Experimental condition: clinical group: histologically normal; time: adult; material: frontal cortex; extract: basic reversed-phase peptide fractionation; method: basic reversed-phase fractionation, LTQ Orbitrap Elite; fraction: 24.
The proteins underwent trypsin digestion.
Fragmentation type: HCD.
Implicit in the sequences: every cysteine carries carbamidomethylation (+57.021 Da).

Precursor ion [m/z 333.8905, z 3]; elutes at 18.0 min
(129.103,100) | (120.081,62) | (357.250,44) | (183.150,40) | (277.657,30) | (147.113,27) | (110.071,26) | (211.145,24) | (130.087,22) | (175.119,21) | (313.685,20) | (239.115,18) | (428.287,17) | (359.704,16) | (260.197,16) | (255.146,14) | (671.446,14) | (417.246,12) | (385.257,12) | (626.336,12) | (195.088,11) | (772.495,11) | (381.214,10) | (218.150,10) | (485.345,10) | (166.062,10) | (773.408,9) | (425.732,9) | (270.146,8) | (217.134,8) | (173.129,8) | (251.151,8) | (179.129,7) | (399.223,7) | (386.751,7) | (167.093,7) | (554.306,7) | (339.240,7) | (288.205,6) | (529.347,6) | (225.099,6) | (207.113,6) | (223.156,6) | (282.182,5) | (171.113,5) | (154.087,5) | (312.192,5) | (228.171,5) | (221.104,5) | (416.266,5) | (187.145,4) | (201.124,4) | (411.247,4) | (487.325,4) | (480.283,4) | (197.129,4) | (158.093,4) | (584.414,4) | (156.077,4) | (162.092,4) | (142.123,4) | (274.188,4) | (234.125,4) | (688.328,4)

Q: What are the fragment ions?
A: {"y1": 147.11, "y2": 260.20, "y3": 357.25, "y3++": 179.13, "y4": 485.35, "y5": 584.41, "y6": 671.45, "y7": 772.50, "y7++": 386.75, "b2": 228.17, "y1-H2O": 129.10, "y1-NH3": 130.09, "y3-H2O": 339.24, "b2-NH3": 211.15, "b3-NH3": 312.19, "b4-NH3": 399.22}

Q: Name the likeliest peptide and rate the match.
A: KVTSVKPLK, 0.99

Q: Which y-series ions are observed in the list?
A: y1, y2, y3, y4, y5, y6 and y7.

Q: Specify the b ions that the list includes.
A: b2.